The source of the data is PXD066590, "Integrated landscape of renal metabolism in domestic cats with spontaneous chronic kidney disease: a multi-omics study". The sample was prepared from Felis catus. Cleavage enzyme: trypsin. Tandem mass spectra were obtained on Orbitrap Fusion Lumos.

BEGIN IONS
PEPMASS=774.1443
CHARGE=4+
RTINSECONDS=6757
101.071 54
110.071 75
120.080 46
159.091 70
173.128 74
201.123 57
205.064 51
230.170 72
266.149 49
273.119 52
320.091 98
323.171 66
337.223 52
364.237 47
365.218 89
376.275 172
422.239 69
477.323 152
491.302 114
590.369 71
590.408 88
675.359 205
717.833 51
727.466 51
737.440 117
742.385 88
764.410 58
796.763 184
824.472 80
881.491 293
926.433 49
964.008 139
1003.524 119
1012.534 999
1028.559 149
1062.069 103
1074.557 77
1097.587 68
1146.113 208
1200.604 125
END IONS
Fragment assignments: 376.275 = y1 +K(+229.16) | 477.323 = y2 +T | 590.408 = y3 +L | 727.466 = y4 +H | 364.237 = y4^2 | 964.008 = y14^2 | 1012.534 = y15^2 +P | 675.359 = y15^3 | 1062.069 = y16^2 +V | 1097.587 = y17^2 +A | 1146.113 = y18^2 +P | 764.410 = y18^3 | 796.763 = y19^3 +P | 273.119 = b3 +SGQ | 1003.524 = y15-H2O^2 | 266.149 = internal-PPA | 323.171 = internal-GPPA | 365.218 = internal-PPAV | 101.071 = Q immonium | 110.071 = H immonium | 120.080 = F immonium | 230.170 = cleaved tag
Ranking: {"SGQTGSMGPPAVPPSFRPEDELEHLTK(+229.16)": 0.90}
Elemental formula: C132[13C]4H214N35[15N]O44S
Calculated monoisotopic mass: 3092.5440 Da
Matched intensity: 65%
Taxon: Felis catus
Precursor neutral mass: 3092.548 Da
Residues whose order the peaks leave open: S1-Q3, T4-G8, P14-E23